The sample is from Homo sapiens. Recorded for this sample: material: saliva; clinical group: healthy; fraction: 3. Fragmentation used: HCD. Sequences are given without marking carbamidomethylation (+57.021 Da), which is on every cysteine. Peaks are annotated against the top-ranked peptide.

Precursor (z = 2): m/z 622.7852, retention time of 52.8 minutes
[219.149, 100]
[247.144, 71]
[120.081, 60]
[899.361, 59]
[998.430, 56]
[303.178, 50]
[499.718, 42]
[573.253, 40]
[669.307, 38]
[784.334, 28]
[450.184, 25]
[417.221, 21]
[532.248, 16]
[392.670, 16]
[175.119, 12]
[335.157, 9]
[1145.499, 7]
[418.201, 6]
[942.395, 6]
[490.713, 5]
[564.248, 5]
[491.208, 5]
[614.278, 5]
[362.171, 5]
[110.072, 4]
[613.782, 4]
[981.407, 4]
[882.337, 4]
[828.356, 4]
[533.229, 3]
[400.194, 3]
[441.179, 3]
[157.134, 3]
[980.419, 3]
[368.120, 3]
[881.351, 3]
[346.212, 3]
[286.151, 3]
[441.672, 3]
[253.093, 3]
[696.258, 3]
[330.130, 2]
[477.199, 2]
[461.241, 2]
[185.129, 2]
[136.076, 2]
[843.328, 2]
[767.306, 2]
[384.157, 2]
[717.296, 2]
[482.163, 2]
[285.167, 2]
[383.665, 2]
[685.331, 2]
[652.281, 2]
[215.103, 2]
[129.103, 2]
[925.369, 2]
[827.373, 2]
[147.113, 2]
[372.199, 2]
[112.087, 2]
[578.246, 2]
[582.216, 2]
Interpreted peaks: 175.119 y1 +R | 303.178 y2 +Q | 417.221 y3 +N | 532.248 y4 +D | 669.307 y5 +H | 335.157 y5++ | 784.334 y6 +N[Deamidated] | 392.670 y6++ | 899.361 y7 +D | 450.184 y7++ | 998.430 y8 +V | 499.718 y8++ | 1145.499 y9 +F | 573.253 y9++ | 247.144 b2 +VF | 346.212 b3 +V | 461.241 b4 +D | 828.356 b7 +N[Deamidated]HD | 942.395 b8 +N | 285.167 y2-H2O | 286.151 y2-NH3 | 400.194 y3-NH3 | 652.281 y5-NH3 | 767.306 y6-NH3 | 383.665 y6-H2O++ | 384.157 y6-NH3++ | 881.351 y7-H2O | 882.337 y7-NH3 | 441.179 y7-H2O++ | 441.672 y7-NH3++ | 980.419 y8-H2O | 981.407 y8-NH3 | 490.713 y8-H2O++ | 491.208 y8-NH3++ | 564.248 y9-H2O++ | 925.369 b8-NH3 | 219.149 a2 | 613.782 precursor-H2O++ | 614.278 precursor-NH3++ | 215.103 int VD | 253.093 int N[Deamidated]H | 330.130 int VDN[Deamidated] | 362.171 int FVD | 368.120 int DN[Deamidated]H | 477.199 int FVDN[Deamidated] | 482.163 int N[Deamidated]HDN | 110.072 Imm-H | 112.087 Imm-R-NH3 | 120.081 Imm-F
Peptide call: VFVDN[Deamidated]HDNQR
Confidence: high, 99%
Close rivals: none in contention
Elemental formula: C52H77N17O19
Calculated mass: 1243.5582 Da
Precursor error: -1.9 ppm
Bond coverage: 9 of 9
Stretches of unproven order: none